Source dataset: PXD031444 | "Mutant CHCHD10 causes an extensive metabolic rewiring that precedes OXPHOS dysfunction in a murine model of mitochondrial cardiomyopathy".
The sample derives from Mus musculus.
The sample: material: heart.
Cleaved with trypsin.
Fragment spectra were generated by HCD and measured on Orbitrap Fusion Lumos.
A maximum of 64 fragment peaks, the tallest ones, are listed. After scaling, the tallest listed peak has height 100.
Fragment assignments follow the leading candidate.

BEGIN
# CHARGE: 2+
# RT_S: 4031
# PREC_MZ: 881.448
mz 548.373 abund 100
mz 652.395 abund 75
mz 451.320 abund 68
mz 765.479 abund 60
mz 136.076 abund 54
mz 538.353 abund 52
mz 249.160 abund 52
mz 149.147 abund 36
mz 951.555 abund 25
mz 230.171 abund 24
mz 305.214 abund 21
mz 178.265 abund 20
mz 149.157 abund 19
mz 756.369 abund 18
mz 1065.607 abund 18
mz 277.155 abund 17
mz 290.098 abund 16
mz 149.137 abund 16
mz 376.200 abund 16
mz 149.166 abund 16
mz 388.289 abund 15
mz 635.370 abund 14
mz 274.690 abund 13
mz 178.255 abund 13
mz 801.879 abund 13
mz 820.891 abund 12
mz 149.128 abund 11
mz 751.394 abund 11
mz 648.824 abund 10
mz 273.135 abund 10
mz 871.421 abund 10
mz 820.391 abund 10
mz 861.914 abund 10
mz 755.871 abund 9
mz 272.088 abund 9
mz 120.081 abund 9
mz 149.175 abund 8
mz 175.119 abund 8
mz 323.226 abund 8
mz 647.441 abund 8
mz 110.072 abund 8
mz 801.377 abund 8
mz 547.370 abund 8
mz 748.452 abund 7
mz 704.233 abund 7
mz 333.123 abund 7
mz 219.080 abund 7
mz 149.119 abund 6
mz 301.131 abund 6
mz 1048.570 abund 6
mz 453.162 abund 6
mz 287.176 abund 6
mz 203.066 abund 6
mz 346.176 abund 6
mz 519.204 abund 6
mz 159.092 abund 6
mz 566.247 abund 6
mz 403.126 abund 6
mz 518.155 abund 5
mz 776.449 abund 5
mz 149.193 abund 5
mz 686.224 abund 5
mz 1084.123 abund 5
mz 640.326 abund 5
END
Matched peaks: {"y1 +K(+304.21)": 451.32, "y2 +S": 538.35, "y3 +N": 652.40, "y4 +L": 765.48, "y5 +W": 951.56, "y6 +N": 1065.61, "b2 +YI": 277.16, "b5 +SDS": 566.25, "y3-NH3": 635.37, "y4-NH3": 748.45, "y6-NH3": 1048.57, "b3-H2O": 346.18, "a2": 249.16, "int(SD)": 203.07, "int(SM)": 219.08, "int(SDS-H2O)": 272.09, "int(NW-CO)": 273.14, "int(SDS)": 290.10, "int(NW)": 301.13, "int(SMN)": 333.12, "int(SMNW)": 519.20, "imm(Y)": 136.08, "imm(W)": 159.09, "intact tag": 305.21}
Proposed peptides:
1. YISDSMNWLNSK(+304.21) | 99%
Molecular formula: C72[13C]7H121N17[15N]2O24S
Monoisotopic mass: 1760.8728 Da
Matched intensity: 51%
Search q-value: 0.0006
From protein: Heat shock 70 kDa protein 4L (Hspa4l, P48722)
Position in protein: 740-751
Observed mass: 1760.881 Da